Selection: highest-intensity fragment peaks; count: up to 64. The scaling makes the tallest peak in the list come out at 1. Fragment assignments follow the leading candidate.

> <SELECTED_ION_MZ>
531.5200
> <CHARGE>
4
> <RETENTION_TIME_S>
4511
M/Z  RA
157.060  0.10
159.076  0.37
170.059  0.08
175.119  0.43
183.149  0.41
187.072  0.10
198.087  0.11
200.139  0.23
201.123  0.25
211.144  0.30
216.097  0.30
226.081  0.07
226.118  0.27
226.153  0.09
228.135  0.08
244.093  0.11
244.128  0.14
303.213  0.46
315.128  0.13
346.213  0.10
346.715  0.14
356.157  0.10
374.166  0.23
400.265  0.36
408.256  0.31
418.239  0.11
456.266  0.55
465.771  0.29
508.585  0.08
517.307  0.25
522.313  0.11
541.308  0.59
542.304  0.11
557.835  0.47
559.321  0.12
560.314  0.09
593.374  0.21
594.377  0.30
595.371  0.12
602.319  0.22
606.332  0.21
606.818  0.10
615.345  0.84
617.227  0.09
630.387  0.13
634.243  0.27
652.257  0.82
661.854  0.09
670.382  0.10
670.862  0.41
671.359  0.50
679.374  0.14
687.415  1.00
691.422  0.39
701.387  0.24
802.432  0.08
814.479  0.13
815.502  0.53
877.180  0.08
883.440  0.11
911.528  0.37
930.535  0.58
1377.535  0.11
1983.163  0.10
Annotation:
b2 159.076
int DA 187.072
int SQ-H2O 198.087
int SQ 216.097
int QD 244.093
int DK 244.128
y2 303.213
int QDA 315.128
b4-H2O 356.157
b4 374.166
y7^2+ 408.256
y3 418.239
y8^2+ 465.771
y4 517.307
y9^2+ 522.313
y10^2+ 557.835
y11^2+ 615.345
y5 630.387
b6-H2O 634.243
b6 652.257
y6-NH3 670.382
y12-NH3^2+ 670.862
y12-NH3^2+ isotope 671.359
y12^2+ 679.374
y6 687.415
y7 815.502
y8 930.535
Peptide: TGSQYDIQDAIDKGLVDRK as its M+1 isotope (moderate); TGSQYDIQ(+0.98)DAIDKGLVDRK (very low)
Deamidation and a 13C precursor both add about 1 Da.
Source protein: Desmoplakin (DSP, P15924); Organism: Homo sapiens; Precursor neutral mass: 2122.051 Da (M+1 peak)

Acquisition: Sample source (organism): Homo sapiens. Conditions of this sample: material: cultured cells; fraction: HILIC fraction 13. Cleavage enzyme: trypsin. Fragmented using HCD.